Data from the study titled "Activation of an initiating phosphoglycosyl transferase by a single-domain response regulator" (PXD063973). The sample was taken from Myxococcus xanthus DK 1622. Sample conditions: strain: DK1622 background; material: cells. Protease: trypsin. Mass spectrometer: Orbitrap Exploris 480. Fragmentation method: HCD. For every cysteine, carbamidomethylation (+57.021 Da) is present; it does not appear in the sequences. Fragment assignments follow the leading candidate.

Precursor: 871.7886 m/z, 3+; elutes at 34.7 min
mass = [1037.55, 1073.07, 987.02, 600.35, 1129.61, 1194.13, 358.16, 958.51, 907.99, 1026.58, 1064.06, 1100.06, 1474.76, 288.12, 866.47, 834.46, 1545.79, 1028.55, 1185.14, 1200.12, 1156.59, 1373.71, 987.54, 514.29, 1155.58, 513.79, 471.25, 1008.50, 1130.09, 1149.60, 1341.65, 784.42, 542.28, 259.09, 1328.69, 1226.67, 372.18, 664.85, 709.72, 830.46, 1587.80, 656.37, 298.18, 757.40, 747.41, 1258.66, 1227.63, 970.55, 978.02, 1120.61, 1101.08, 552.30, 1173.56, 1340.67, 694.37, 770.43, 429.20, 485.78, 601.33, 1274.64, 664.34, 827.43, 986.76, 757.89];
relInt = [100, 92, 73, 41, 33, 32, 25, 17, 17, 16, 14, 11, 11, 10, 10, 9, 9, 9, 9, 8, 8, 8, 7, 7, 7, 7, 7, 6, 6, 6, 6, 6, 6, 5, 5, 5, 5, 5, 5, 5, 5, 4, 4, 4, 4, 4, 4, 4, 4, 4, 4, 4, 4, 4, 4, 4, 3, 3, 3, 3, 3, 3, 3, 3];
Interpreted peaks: y8 = 830.46; y10 +PV = 1026.58; y10^2+ = 513.79; y12 +AE = 1226.67; y21^2+ = 1100.06; y22^2+ +V = 1149.60; y23^2+ +T = 1200.12; b12 = 1274.64; b13^2+ +L = 694.37; b15 +AE = 1587.80; b3-18 = 298.18; y10^2+ isotope = 514.29
Call: TLTVSSDEVRDALAEPVN[Deamidated]GIVEAVK
Probability: 60%
Measured neutral mass: 2612.344 Da